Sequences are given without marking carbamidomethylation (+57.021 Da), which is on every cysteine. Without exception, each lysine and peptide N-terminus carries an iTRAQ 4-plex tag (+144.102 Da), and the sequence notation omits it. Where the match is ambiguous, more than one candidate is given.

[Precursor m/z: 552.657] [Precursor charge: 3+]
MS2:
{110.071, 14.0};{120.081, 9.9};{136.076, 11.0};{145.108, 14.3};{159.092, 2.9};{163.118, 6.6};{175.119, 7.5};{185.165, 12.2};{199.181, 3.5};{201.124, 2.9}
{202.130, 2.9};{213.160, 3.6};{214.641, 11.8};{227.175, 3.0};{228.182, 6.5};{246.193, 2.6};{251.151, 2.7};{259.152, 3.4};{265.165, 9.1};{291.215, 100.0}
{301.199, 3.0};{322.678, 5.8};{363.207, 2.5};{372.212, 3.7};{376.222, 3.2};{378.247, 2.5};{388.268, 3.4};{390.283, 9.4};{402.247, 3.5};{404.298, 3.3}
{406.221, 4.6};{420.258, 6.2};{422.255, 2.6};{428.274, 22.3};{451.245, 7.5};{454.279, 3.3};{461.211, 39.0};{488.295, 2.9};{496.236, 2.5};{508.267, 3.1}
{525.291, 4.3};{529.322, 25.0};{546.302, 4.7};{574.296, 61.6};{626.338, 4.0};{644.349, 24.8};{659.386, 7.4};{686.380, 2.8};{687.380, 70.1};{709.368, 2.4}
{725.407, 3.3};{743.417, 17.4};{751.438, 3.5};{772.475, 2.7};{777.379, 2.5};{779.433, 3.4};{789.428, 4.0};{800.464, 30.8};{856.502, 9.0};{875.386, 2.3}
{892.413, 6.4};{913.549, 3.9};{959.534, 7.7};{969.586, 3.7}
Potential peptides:
1) NSDLLLLVDTHK (confidence 99%)
PTMs: only the fixed ones | Calculated monoisotopic mass: 1654.9498 Da | Intensity explained: 76% | Backbone bonds with an ion: 10 of 11 | From protein: Protein GOLM2 (Golm2, Q6P2L7) | Position in protein: 67-78 | Species: Mus musculus | Precursor neutral mass: 1654.949 Da | Stretches of unproven order: S2-D3
Matched peaks: y(1) (291.22) | b(5) (687.38) | b(4) (574.30) | b(3) (461.21) | b(6) (800.46) | y(3) (529.32) | y(4) (644.35) | y(2) (428.27) | y(5) (743.42) | intact tag (145.11) | imm. H (110.07) | int. LV-CO (185.17) | y(2)^2 (214.64) | y(3)^2 (265.17) | y(6) (856.50) | a(5) (659.39) | y(4)^2 (322.68) | a(4) (546.30) | y(4)-H2O (626.34) | b(7) (913.55) | y(5)^2 (372.21) | y(7) (969.59) | int. LV (213.16) | int. LL-CO (199.18) | b(1) (259.15) | y(5)-H2O (725.41) | int. LL (227.18) | y(5)-H2O^2 (363.21)

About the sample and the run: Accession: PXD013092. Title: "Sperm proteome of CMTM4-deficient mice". Origin (species): Mus musculus. Experimental condition: material: sperm; itraq mix: Cmtm4 knockout and wild type. Proteins were digested with trypsin. The data come from Q Exactive.